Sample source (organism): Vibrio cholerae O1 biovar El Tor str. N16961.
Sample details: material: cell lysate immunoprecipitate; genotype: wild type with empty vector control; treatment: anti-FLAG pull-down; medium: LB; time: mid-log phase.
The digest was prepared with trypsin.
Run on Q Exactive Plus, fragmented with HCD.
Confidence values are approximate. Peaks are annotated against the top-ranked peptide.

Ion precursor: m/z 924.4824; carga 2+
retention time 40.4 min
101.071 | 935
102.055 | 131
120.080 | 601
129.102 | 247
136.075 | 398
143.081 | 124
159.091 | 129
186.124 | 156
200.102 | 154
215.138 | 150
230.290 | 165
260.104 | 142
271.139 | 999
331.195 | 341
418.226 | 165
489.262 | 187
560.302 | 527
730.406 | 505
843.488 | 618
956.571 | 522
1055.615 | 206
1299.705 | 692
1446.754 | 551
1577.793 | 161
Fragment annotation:
y3 +PSK	331.20
y4 +S	418.23
y5 +A	489.26
y6 +A	560.30
y8 +AV	730.41
y9 +I	843.49
y10 +I	956.57
y13 +DEV	1299.71
b2 +AA	143.08
b3 +Q	271.14
y1-H2O	129.10
int. AQ	200.10
int. QM	260.10
Q immonium	101.07
E immonium	102.06
F immonium	120.08
Candidate: AAQMFDEVIIAVAASPSK
Match probability: 99%
Modified residues: none; Formula: C82H134N20O26S; Calculated monoisotopic mass: 1846.9499 Da; Intensity explained: 78%; Bonds covered: 10 of 17; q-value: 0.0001; Protein: Phosphopantetheine adenylyltransferase (coaD, Q9KVC4); Position in protein: 29-46; Observed mass: 1846.950 Da; Order not shown by the fragments: M4-F5, D6-V8, A11-V12, P16-K18